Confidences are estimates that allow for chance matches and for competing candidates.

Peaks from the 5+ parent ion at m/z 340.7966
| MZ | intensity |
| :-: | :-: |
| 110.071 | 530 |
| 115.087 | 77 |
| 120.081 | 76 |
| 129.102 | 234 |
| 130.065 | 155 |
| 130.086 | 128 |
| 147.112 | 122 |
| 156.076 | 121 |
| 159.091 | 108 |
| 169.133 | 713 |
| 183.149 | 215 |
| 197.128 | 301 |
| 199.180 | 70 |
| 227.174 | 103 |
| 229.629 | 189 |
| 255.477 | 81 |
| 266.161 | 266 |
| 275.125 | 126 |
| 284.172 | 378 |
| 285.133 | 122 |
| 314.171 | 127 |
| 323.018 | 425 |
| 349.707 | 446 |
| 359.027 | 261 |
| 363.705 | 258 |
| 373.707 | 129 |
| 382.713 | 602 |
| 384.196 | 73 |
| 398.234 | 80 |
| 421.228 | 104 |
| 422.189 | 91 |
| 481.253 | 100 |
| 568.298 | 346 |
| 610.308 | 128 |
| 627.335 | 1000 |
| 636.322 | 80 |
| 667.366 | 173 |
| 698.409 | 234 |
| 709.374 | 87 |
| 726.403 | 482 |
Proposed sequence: QRVWGVPIPVFHHK (confidence 0.99)
Mods: none; Elemental formula: C82H122N24O16; Monoisotopic mass: 1698.9471 Da; Mass error: -0.3 ppm; Backbone bonds with an ion: 8 of 13; Species: Homo sapiens; Order not fixed by the main ion series: Q1-G5, P7-I8
Fragment assignments: imm. H (110.07), imm. F (120.08), y1-18 (129.10), y1-17 (130.09), y1 (147.11), imm. W (159.09), internal VP-28 (169.13), internal VP (197.13), y6^3+ (255.48), y2-18 (266.16), internal HH (275.13), y2 (284.17), internal FH (285.13), b5^2+ (314.17), b6^2+ (363.71), y6^2+ (382.71), y3 (421.23), internal PVFH (481.25), y4 (568.30), b5-17 (610.31), b5 (627.34), y5 (667.37), a6 (698.41), b6-17 (709.37), b6 (726.40)

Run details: The sample originates from Homo sapiens. Digestion of the proteins employed trypsin. The data were collected using HCD fragmentation.